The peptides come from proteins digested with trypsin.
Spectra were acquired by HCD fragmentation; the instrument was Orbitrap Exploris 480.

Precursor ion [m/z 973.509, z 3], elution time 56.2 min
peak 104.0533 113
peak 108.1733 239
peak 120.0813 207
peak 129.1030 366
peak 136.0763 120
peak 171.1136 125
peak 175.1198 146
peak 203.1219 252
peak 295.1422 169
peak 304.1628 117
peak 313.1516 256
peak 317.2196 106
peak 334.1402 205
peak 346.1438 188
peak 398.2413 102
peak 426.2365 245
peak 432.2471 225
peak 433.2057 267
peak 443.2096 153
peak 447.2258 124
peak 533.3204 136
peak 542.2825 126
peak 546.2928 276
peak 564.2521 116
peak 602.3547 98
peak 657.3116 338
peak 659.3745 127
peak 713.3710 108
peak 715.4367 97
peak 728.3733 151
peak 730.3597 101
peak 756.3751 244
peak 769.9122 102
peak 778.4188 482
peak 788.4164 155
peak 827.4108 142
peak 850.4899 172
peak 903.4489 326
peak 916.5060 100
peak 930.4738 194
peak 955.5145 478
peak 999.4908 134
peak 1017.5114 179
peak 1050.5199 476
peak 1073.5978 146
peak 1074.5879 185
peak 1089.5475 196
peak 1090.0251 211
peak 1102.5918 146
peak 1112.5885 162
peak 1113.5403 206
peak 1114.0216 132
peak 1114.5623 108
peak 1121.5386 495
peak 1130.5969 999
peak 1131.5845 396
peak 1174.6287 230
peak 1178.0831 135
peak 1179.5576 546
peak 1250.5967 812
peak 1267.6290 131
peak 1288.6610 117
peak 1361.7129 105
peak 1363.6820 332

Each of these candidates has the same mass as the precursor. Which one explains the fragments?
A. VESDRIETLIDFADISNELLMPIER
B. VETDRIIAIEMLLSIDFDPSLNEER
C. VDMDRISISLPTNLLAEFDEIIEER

Selected: C, VDMDRISISLPTNLLAEFDEIIEER. The b and y ion matches total 2 for A, 3 for B and 17 for C.

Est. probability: 99%
Peaks accounted for: y(1)+ at 175.1198; y(2)+ at 304.1628; y(3)+ at 433.2057; y(4)+ at 546.2928; y(5)+ at 659.3745; y(6)+ at 788.4164; y(7)+ at 903.4489; y(8)+ at 1050.5199; y(9)+ at 1179.5576; y(10)+ at 1250.5967; y(11)+ at 1363.6820; b(3)+ at 346.1438; b(6)+ at 730.3597; b(8)+ at 930.4738; b(9)+ at 1017.5114; b(10)+ at 1130.5969; b(14)++ at 778.4188; b(9)-H2O+ at 999.4908; b(10)-H2O+ at 1112.5885; b(13)-NH3++ at 713.3710; b(14)-NH3++ at 769.9122; a(10)+ at 1102.5918; PTN-H2O internal at 295.1422; PTN internal at 313.1516; LPTN internal at 426.2365; imm. M at 104.0533; imm. F at 120.0813